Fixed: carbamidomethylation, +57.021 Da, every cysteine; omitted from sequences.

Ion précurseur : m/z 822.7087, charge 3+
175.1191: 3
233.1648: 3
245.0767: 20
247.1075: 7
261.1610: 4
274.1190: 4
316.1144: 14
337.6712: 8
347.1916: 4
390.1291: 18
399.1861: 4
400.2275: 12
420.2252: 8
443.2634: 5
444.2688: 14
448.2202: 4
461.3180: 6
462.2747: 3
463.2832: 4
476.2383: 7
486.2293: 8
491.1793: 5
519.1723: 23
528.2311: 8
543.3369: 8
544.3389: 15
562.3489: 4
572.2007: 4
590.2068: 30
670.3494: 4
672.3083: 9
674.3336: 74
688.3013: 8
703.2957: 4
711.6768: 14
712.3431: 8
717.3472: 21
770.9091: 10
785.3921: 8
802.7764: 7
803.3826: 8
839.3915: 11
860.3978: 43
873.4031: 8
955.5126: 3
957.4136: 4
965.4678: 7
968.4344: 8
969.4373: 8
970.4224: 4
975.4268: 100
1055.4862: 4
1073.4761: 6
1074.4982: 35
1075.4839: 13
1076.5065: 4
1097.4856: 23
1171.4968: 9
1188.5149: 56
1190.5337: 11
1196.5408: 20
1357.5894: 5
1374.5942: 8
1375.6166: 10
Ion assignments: 347.1916 y3, 476.2383 y4, 674.3336 y6, 337.6712 y6 2+, 803.3826 y7, 860.3978 y8, 975.4268 y9, 1074.4982 y10, 1375.6166 y12, 688.3013 y12 2+, 873.4031 y15 2+, 965.4678 y17 2+, 957.4136 y9-H2O, 1357.5894 y12-H2O, 274.1190 b2-H2O, 390.1291 b3-NH3, 519.1723 b4-NH3, 590.2068 b5-NH3, 703.2957 b6-NH3, 1073.4761 b9-NH3, 1188.5149 b10-NH3, 1374.5942 b11-NH3, 245.0767 DE internal, 316.1144 DEA internal, 399.1861 PTEA internal, 486.2293 NKQD internal, 528.2311 PTEAE internal
Ranked matches:
1. QYDEALNKQDWVDGEPTEAEK selected as M+1: probable, 90%
Monoisotopic mass: 2464.1030 Da; Explained intensity: 63%; Bond coverage: 10 of 20; Measured neutral mass: 2465.104 Da (M+1 peak); Order not shown by the fragments: Q1-E4, A5-L6, N7-Q9, D10-W11, P16-T17, A19-K21
Likely also present: GGLGYVEETSEFEAR (2+, m/z 822.38): 175.1191 y1, 448.2202 b5, 839.3915 y7, 968.4344 y8, 1196.5408 y10

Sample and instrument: The sample was sourced from Homo sapiens. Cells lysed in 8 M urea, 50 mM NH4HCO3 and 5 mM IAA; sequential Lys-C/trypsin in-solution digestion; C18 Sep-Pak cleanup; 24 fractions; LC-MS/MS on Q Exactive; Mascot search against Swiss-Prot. Sample conditions: run type: fraction series; strain: MHCC97H; material: cells; health: hepatocellular carcinoma; method: Q Exactive, data-dependent LC-MS/MS; fraction: fraction 18. Precursor fragmentation: HCD.